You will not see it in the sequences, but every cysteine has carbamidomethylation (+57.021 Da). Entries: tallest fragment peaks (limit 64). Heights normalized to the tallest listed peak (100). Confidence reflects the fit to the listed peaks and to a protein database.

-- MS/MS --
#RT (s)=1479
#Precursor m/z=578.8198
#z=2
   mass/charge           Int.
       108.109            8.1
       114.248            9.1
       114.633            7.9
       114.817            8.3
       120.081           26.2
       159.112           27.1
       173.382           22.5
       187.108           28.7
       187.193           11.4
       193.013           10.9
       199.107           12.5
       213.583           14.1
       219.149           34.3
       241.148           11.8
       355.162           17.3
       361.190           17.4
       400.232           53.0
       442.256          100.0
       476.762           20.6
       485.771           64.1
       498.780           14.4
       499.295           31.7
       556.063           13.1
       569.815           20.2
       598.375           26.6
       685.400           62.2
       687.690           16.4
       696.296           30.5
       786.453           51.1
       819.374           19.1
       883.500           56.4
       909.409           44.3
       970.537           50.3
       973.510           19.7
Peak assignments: 400.232: y4, 499.295: y5 +V, 598.375: y6 +V, 685.400: y7 +S, 786.453: y8 +T, 883.500: y9 +P, 442.256: y9^2+, 970.537: y10 +S, 485.771: y10^2+, 187.108: b2 +SV, 476.762: y10-H2O^2+, 159.112: a2, 569.815: prec-H2O^2+, 199.107: internal PT
Peptide: SVSPTSVVPGAR, probability 99%
Theoretical neutral mass: 1155.6248 Da; Precursor error: +0.2 ppm; From protein: Uncharacterized protein (FEAC_24340, A0A0D8FRA0); Taxon: Ferrimicrobium acidiphilum

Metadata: Source organism: Ferrimicrobium acidiphilum DSM 19497. Recorded for this sample: strain: DSM 19497; material: cells. Digestion was done with trypsin. Precursors were fragmented using HCD; instrument: Orbitrap Fusion.